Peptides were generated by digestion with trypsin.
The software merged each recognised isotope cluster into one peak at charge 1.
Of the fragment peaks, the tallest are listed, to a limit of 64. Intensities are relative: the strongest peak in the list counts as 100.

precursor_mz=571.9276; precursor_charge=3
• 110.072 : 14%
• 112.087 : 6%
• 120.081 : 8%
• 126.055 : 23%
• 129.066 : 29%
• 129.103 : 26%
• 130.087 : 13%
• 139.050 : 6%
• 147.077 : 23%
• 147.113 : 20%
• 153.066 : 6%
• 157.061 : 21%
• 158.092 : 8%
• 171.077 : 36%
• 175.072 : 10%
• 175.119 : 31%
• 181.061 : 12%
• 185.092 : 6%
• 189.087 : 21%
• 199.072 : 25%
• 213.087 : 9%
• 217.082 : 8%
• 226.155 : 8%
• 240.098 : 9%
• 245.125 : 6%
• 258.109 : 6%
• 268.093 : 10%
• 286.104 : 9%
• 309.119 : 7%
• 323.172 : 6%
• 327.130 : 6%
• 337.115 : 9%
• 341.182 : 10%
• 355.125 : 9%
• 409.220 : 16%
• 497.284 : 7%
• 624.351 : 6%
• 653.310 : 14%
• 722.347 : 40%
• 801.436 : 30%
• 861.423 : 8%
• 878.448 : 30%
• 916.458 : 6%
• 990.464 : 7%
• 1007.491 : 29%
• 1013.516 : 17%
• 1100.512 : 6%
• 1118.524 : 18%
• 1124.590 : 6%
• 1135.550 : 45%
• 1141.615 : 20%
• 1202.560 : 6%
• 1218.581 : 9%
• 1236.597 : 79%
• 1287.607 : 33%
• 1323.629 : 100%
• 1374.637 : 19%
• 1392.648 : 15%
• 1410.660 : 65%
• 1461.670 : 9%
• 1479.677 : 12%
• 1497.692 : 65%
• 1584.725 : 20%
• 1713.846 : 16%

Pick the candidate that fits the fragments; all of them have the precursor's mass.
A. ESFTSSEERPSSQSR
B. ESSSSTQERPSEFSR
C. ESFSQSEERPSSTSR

B - ESSSSTQERPSEFSR. The counts of b and y ions that match are 5 for A, 12 for B and 5 for C.

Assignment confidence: 0.99
Annotation:
1323.629	y11
1236.597	y10
1497.692	y13
1410.660	y12
1135.550	y9
722.347	y6
175.119	y1
878.448	y7
1007.491	y8
199.072	b2-H2O
147.077	int SS-CO
189.087	a2
157.061	int SS-H2O
1584.725	y14
1118.524	y9-NH3
409.220	y3
1392.648	y12-H2O
653.310	y11-H2O++
1479.677	y13-H2O
175.072	int SS
240.098	int QE-H2O
1218.581	y10-H2O
286.104	b3-H2O
120.081	immonium F
217.082	b2
861.423	y7-NH3
158.092	y1-NH3
990.464	y8-NH3
185.092	int PS
245.125	y2-NH3
258.109	int QE
112.087	immonium R-NH3